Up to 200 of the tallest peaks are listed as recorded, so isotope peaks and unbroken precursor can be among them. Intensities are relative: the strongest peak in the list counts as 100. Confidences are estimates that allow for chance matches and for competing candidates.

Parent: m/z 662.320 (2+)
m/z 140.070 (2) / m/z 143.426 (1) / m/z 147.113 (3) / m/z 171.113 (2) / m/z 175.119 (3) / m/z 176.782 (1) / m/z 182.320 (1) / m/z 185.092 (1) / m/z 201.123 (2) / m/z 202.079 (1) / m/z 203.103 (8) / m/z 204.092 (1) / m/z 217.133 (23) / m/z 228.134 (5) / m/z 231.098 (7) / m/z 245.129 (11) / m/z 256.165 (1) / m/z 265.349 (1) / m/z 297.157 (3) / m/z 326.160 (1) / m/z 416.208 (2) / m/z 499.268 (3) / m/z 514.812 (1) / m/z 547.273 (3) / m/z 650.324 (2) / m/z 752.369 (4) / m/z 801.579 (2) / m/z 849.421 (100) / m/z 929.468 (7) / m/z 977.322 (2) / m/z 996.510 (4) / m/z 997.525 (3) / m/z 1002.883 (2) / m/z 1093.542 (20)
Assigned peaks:
| m/z | ion |
|---|---|
| 175.119 | y1 +R |
| 752.369 | y7 |
| 849.421 | y8 +P |
| 1093.542 | y10 +PF |
| 547.273 | y10 2+ |
| 231.098 | b2 +TE |
| 416.208 | y8-H2O 2+ |
| 203.103 | a2 |
| 217.133 | int. PF-CO |
| 245.129 | int. PF |
Interpretation: TEPFPGSNATFR (90%)
Formula: C59H86N16O19
Calculated monoisotopic mass: 1322.6255 Da
Share of listed intensity explained: 78%
Bonds covered: 4 of 11
Precursor neutral mass: 1322.625 Da

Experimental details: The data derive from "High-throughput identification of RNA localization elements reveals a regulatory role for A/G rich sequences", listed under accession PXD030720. The sample material stems from Mus musculus. Desthiobiotinylated in vitro transcribed RNA probes on streptavidin beads incubated with differentiated CAD or N2a cell lysate; eluates TCA-precipitated, microwave-assisted trypsin digestion; nanoAcquity UPLC with Q Exactive, HCD; MaxQuant label-free. Conditions of this sample: material: RNA pull-down eluate from differentiated neuronal cell lysate; extract: desthiobiotinylated RNA affinity purification. The protein sample was treated with trypsin for digestion. Instrument | Q Exactive HF. Where isotope peaks gave a fragment's charge, it was converted to its singly charged m/z.